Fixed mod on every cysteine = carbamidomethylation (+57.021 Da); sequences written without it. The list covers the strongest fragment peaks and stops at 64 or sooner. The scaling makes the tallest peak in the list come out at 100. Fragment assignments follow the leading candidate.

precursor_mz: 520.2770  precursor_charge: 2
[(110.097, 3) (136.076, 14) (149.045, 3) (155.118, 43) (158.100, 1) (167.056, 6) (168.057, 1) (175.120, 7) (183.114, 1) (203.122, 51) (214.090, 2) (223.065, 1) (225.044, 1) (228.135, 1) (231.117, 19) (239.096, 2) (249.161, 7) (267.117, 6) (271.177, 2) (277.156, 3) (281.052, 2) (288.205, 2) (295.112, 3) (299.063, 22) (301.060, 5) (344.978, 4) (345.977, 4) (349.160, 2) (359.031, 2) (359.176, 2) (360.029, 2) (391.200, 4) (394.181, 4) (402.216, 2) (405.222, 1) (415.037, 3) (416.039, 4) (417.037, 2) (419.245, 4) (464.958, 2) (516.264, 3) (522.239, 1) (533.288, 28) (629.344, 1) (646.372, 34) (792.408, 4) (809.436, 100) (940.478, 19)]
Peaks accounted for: 136.08 -> imm. Y | 175.12 -> y_1+ | 203.12 -> a_2+ | 228.14 -> internal LN | 231.12 -> b_2+ | 249.16 -> internal YL-CO | 267.12 -> internal MY-CO | 271.18 -> y_2-NH3+ | 277.16 -> internal YL | 288.21 -> y_2+ | 295.11 -> internal MY | 359.18 -> internal LNM | 391.20 -> internal YLN | 394.18 -> b_3+ | 402.22 -> y_3-NH3+ | 405.22 -> y_6++ | 419.25 -> y_3+ | 516.26 -> y_4-NH3+ | 522.24 -> internal MYLN | 533.29 -> y_4+ | 629.34 -> y_5-NH3+ | 646.37 -> y_5+ | 792.41 -> y_6-NH3+ | 809.44 -> y_6+ | 940.48 -> y_7+
Putative IDs:
- VMYLNMLR 0.99
PTMs: none | Molecular formula: C46H78N12O11S2 | Mass error: +3.8 ppm | Intensity explained: 73% | From protein: Sorting nexin-27 (SNX27, Q96L92) | Species: Homo sapiens | Observed mass: 1038.539 Da

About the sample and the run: The sample comes from Homo sapiens. The spectra were recorded with HCD fragmentation.